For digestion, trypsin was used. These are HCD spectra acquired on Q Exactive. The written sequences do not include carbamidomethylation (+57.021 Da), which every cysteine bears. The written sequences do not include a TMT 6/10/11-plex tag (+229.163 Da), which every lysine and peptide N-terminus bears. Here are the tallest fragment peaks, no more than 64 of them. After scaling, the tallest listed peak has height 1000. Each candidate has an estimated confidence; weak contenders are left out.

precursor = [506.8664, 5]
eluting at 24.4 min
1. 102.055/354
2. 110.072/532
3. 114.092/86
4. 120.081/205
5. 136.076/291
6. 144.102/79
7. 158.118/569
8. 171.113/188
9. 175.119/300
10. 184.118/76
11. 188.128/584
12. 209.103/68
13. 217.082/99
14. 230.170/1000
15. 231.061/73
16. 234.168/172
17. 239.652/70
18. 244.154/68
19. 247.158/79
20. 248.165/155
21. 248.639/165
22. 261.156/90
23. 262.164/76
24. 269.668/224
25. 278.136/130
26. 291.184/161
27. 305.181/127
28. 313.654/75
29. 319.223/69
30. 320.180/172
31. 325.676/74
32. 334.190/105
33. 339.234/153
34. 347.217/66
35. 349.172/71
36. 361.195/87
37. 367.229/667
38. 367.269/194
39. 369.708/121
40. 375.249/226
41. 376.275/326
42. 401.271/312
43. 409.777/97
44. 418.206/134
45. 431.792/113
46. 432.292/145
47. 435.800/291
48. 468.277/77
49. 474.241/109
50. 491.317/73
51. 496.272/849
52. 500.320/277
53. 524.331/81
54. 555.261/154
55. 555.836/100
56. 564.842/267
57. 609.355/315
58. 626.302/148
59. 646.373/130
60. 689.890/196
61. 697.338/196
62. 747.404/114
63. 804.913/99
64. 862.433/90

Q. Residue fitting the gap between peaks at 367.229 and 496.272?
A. The interval measures 129.043 and matches glutamate (E), residue mass 129.043.

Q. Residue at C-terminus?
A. K = lysine.

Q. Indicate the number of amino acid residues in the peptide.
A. Number of residues: 15.

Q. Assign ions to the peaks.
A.
- intact tag, 230.17
- b2, 496.27
- b1, 367.23
- imm. H, 110.07
- imm. E, 102.06
- y1, 376.28
- b3, 609.36
- imm. Y, 136.08
- y3(2+), 435.80
- y4(2+), 500.32
- y5(2+), 564.84
- y7(2+), 689.89
- y2(2+), 367.27
- b2(2+), 248.64
- a1, 339.23
- y6(2+), 646.37
- b3(2+), 305.18
- y8(2+), 747.40
- y5-H2O(2+), 555.84
- y9(2+), 804.91
- int(TD), 217.08
- y10(2+), 862.43
- a2, 468.28
- b1(2+), 184.12
- int(DD), 231.06
- y4-H2O(2+), 491.32

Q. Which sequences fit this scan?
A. HELPTDDDSYEEHKK
Reliability: 99%

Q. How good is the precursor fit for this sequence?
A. Taking 506.8664 as the calculated m/z, the error equals 0.0 ppm.

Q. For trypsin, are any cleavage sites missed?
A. The chain stayed uncut after K14, which makes 1.

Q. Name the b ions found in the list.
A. b1, b2 and b3.

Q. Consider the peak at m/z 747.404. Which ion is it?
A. The annotation at m/z 747.404 is y8(2+), which stands for the last 8 residues (DSYEEHKK), charge 2+.